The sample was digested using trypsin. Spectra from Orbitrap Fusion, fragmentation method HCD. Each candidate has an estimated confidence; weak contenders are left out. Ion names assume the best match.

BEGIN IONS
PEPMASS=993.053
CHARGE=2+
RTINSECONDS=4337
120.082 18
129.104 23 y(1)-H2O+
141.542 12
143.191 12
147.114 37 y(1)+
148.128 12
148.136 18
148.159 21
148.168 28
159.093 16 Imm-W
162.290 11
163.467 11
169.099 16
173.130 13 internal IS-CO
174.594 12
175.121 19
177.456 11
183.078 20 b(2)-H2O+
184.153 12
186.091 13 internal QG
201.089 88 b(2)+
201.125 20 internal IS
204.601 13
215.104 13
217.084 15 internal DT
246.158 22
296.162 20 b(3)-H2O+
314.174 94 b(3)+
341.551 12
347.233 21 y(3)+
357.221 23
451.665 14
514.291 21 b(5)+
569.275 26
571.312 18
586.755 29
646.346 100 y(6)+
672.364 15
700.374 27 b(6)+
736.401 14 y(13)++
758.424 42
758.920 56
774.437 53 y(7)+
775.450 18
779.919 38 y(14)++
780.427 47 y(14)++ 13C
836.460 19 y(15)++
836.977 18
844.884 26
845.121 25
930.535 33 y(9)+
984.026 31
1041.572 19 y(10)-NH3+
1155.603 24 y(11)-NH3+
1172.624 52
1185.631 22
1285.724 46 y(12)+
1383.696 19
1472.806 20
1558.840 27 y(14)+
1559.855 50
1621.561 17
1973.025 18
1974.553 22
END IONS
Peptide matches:
* EAIISWLNQGVKPSDTVK: 0.99
Modified residues: none | Theoretical neutral mass: 1984.0629 Da | Intensity explained: 50% | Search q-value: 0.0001 | Observed mass: 1984.091 Da | Order not fixed by the main ion series: E1-A2, L7-Q9, G10-V11, P13-D15, T16-V17